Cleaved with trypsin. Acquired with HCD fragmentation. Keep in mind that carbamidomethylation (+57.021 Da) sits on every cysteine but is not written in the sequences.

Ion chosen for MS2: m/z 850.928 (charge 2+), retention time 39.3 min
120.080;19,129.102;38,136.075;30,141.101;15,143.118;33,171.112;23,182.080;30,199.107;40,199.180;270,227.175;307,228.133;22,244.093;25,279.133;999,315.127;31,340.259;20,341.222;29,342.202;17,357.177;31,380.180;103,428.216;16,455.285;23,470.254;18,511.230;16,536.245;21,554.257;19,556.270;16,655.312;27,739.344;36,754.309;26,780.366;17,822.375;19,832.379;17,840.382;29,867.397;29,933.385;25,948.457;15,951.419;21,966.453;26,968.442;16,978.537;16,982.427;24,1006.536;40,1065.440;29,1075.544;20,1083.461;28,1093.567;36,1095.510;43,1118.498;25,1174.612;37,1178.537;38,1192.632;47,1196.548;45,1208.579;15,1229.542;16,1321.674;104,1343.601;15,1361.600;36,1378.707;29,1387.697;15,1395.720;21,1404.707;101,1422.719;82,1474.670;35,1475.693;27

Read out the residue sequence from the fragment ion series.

The 2+ precursor at m/z 850.928 corresponds to a neutral mass of 1699.841 Da.

In the y series, reading runs from the C-terminus and begins at water plus a proton (19.018):
y1 182.080: +163.062 = Y
y2 279.133: +97.053 = P
y3 380.180: +101.047 = T
y ion 832.379: +452.199 = unidentified residues
y ion 1118.498: +286.119 = unidentified residues
y ion 1361.600: +243.102 = a gap that fits D + K, or D + Q, or E + N, or G + W (order open)
y ion 1474.670: +113.070 = L/I
What is left from the last y ion to MH+: 226.18 = a mass that would fit L/I + L/I

b fragments, read from the N-terminus, starting with one proton (1.007):
b2 227.175: +226.168 = a mass that would fit L/I + L/I
b3 340.259: +113.084 = L/I
b4 455.285: +115.026 = D
b ion 1006.536: +551.251 = unidentified residues
b ion 1093.567: +87.031 = S
b ion 1192.632: +99.065 = V
b ion 1321.674: +129.042 = E
b ion 1422.719: +101.045 = T
Final b -> MH+ less water: 260.12 = a gap that fits L/I + M(+15.99), or P + Y (order open)

Joining the ladders at b 455.285 and y 1118.498: 128.07 = Q
Joining the ladders at b 1006.536 and y 832.379: 137.06 = H

That gives (226.168 Da)LDQ(286.119 Da)HSVETPY; these steps do not settle the rest. Any L could be I.

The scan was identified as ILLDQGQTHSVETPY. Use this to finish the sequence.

The gap of 226.168 is IL, calculated 226.168.
The gap of 286.119 is GQT, calculated 286.128.
The whole peptide comes to 1699.842 Da, against 1699.841 measured.

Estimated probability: 0.99
Ions assigned: y2 at 279.13, b2 at 227.18, a2 at 199.18, b12 at 1321.67, y3 at 380.18, b13-H2O at 1404.71, b13 at 1422.72, b11 at 1192.63, internal TP at 199.11, b9 at 1006.54, b11-H2O at 1174.61, b10 at 1093.57, y12 at 1361.60, y13 at 1474.67, internal LDQ at 357.18, Y immonium at 136.08, y1 at 182.08, internal DQ at 244.09, y10 at 1118.50, b4 at 455.29, internal TP-CO at 171.11, b10-H2O at 1075.54, b3 at 340.26, y7 at 832.38, internal LLD at 342.20, y11-NH3 at 1229.54, a9 at 978.54, y12-H2O at 1343.60